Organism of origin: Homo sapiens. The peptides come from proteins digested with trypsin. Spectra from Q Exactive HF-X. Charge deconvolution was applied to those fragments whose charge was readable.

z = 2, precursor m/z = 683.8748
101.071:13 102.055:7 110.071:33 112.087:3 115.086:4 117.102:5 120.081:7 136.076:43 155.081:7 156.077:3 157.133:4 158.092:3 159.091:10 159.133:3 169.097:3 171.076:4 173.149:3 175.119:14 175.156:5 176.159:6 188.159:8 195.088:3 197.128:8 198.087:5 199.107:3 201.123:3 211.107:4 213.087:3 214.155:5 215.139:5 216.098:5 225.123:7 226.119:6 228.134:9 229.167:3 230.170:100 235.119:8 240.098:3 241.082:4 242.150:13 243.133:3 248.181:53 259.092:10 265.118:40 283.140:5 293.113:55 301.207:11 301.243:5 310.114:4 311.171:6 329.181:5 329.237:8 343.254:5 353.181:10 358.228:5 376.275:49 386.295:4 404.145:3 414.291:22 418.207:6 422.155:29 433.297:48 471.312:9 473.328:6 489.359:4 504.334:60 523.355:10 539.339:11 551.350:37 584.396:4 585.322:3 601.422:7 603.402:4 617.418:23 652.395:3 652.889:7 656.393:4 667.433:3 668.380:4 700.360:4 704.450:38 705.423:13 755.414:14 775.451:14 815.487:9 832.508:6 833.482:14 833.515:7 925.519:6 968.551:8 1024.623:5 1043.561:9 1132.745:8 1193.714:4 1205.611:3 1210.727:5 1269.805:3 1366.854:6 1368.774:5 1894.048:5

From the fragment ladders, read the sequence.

The precursor m/z of 683.8748 at charge 2+ translates to a neutral mass of 1365.735 Da.

y ladder (C-terminus first), start = water + proton (19.018):
y1 376.275: +357.257 = K(+229.16)
y2 433.297: +57.022 = G
y3 504.334: +71.037 = A
y4 617.418: +113.084 = L/I
y5 704.450: +87.032 = S
y6 832.508: +128.058 = Q
Interval from the last y ion to the full peptide (MH+): 534.23 = a stretch that the mass alone does not identify

b series (read from the N-terminus; start 1.007, a proton):
b2 293.113: +292.106 = a gap consistent with E + Y
b3 422.155: +129.042 = E

Joining the ladders at b 422.155 and y 832.508: 113.09 = L/I

Combined: [292.106 Da]ELQSLAGK(tmt). These steps give only the mass of each gap. Leu and Ile weigh the same, so both are written L.

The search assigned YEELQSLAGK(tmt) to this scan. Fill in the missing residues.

292.106 = YE (calculated 292.106)
Its calculated mass is 1365.734 Da, and the precursor gives 1365.735.

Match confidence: almost certain
Fragment assignments:
  376.275 y1+
  433.297 y2+
  504.334 y3+
  617.418 y4+
  704.450 y5+
  832.508 y6+
  293.113 b2+
  422.155 b3+
  815.487 y6-NH3+
  404.145 b3-H2O+
  265.118 a2+
  242.150 int LAG
  311.171 int LQS-H2O
  329.181 int LQS
  101.071 immonium Q
  102.055 immonium E
  136.076 immonium Y
  230.170 intact tag